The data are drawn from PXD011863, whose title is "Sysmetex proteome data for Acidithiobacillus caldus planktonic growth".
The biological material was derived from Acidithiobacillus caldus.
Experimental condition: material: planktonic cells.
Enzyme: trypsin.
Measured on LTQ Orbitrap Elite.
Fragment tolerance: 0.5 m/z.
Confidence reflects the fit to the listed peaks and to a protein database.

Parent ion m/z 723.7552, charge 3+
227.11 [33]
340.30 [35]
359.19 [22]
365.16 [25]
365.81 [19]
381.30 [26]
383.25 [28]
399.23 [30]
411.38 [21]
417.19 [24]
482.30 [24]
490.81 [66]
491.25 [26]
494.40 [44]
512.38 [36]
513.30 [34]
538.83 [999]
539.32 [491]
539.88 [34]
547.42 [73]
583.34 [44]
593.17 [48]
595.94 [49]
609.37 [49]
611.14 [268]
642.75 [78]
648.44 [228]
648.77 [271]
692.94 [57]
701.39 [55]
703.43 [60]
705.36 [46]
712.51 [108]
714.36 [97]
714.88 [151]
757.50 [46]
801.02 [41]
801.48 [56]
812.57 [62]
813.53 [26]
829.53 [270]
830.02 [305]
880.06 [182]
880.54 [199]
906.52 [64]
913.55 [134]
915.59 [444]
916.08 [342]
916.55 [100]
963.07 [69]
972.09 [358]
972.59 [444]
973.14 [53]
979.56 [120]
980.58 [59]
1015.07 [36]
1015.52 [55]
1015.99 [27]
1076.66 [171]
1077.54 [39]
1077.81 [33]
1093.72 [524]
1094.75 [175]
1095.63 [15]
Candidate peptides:
1. IIIATGSRPALPPGIETVAHR - confident
PTMs: none | Elemental formula: C97H165N29O27 | Monoisotopic mass: 2168.2430 Da | Backbone bonds with an ion: 13 of 20 | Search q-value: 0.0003 | Taxon: Acidithiobacillus caldus | Order taken from the database: P9-L11, P13-I15, A19-R21
Peak labels: 227.11 is b2, 340.30 is b3, 383.25 is y3, 411.38 is b4, 482.30 is y4, 494.40 is b5-18, 512.38 is b5, 538.83 is y10(2+), 583.34 is y5, 611.14 is y18(3+), 648.77 is y19(3+), 712.51 is y6, 757.50 is y14(2+), 801.02 is y15(2+), 812.57 is b8, 813.53 is b8 isotope, 829.53 is y16(2+), 880.06 is y17(2+), 915.59 is y18(2+), 972.09 is y19(2+), 979.56 is y9, 1076.66 is y10, 1077.54 is y10 isotope, 1093.72 is b11, 1094.75 is b11 isotope